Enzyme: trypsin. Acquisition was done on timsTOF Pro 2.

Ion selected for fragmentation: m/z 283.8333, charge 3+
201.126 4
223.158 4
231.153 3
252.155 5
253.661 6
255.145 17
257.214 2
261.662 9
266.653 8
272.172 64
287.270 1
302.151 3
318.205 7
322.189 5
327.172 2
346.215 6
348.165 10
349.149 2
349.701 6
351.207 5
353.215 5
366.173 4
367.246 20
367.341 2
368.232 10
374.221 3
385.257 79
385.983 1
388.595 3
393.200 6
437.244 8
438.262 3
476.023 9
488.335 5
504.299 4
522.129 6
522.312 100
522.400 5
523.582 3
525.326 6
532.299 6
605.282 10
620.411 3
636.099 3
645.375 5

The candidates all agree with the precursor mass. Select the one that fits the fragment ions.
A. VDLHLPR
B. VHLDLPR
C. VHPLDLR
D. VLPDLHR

Choose A, VDLHLPR.

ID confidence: firm
Annotation: 522.312 y4 | 385.257 y3 | 272.172 y2 | 367.246 y3-H2O | 255.145 y2-NH3 | 368.232 y3-NH3 | 261.662 y4++ | 318.205 y5++